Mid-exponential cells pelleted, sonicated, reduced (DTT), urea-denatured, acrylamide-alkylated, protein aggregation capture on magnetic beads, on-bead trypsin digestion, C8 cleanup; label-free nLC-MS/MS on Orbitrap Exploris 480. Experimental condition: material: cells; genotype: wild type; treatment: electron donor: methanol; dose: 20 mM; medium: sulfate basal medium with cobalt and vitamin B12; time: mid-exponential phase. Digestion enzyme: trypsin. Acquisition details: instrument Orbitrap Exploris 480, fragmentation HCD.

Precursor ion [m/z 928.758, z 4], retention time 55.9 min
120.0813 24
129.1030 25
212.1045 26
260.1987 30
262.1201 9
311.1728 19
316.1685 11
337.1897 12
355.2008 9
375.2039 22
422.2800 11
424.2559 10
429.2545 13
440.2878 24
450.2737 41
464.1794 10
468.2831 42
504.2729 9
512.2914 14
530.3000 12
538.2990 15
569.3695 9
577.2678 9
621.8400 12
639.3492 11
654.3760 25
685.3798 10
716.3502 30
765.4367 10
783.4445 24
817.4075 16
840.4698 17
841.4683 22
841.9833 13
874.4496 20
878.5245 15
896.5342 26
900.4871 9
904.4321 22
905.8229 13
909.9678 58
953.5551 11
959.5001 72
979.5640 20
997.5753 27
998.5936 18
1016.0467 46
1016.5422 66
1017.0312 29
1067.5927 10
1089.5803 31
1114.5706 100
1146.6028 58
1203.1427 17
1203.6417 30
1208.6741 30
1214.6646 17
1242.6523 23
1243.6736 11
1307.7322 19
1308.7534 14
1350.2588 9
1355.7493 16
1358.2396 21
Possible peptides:
* LGPSLPAFLTPNVLNFLVANYDIKPISTPDEDLK (0.99)
Elemental formula: C173H271N39O51 | Matched intensity: 83% | Source protein: Hydroxylamine reductase (hcp, A0A4P6I3Q1) | Position in protein: 501-534 | Neutral mass: 3711.003 Da
Annotation:
* 120.0813 = F immonium
* 129.1030 = y(1)-H2O
* 212.1045 = int PN
* 260.1987 = y(2)
* 262.1201 = int NF
* 311.1728 = int PNV
* 316.1685 = int PAF
* 337.1897 = b(4)-H2O
* 355.2008 = b(4)
* 375.2039 = int LNF
* 424.2559 = int PNVL
* 429.2545 = int LPAF
* 440.2878 = a(5)
* 450.2737 = b(5)-H2O
* 464.1794 = int ANYD
* 468.2831 = b(5)
* 504.2729 = y(4)
* 530.3000 = int PAFLT
* 538.2990 = int PNVLN
* 621.8400 = y(11)++
* 716.3502 = y(6)
* 765.4367 = b(8)-H2O
* 783.4445 = b(8)
* 817.4075 = y(7)
* 874.4496 = y(15)++
* 878.5245 = b(9)-H2O
* 896.5342 = b(9)
* 900.4871 = y(33)++++
* 904.4321 = y(8)
* 905.8229 = y(24)+++
* 909.9678 = y(16)++
* 959.5001 = y(17)++
* 979.5640 = b(10)-H2O
* 997.5753 = b(10)
* 1016.0467 = y(18)++
* 1016.5422 = y(18)++ isotope
* 1089.5803 = y(19)++
* 1114.5706 = y(10)
* 1146.6028 = y(20)++
* 1203.1427 = y(21)++
* 1203.6417 = y(21)++ isotope
* 1208.6741 = b(12)
* 1242.6523 = y(11)
* 1243.6736 = y(22)-H2O++
* 1307.7322 = b(13)
* 1355.7493 = y(12)
* 1358.2396 = y(24)++